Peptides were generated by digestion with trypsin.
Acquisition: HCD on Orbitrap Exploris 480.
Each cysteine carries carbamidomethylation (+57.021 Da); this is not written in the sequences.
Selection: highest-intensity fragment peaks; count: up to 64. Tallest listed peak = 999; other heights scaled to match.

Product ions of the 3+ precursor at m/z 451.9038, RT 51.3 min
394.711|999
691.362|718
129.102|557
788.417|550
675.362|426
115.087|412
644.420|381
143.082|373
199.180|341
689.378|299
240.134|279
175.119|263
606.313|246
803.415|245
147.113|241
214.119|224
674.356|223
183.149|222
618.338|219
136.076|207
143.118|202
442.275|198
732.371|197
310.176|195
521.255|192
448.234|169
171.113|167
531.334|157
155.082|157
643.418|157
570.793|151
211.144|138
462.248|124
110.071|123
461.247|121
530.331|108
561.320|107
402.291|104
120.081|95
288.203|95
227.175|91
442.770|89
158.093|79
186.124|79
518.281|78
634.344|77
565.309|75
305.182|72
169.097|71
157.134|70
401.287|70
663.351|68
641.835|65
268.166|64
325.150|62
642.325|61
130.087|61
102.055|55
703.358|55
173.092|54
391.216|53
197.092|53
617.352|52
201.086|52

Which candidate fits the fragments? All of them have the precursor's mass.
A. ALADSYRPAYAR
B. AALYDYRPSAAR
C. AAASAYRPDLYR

Selected: C, AAASAYRPDLYR. Looking at matched b and y ions, we get 2 for A, 4 for B and 10 for C.

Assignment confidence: probable, 95%
Annotation: 175.12: y1+, 663.35: y5+, 570.79: y9++, 606.31: y10++, 641.84: y11++, 143.08: b2+, 214.12: b3+, 691.36: b7+, 788.42: b8+, 394.71: b8++, 158.09: y1-NH3+, 518.28: y8-H2O++, 115.09: a2+, 186.12: a3+, 136.08: immonium Y
Likely co-fragmented peptide: LPGISESAK/2 at m/z 451.25, with 147.11: y1+, 211.14: b2+, 268.17: b3+, 305.18: y3+, 521.26: y5+, 634.34: y6+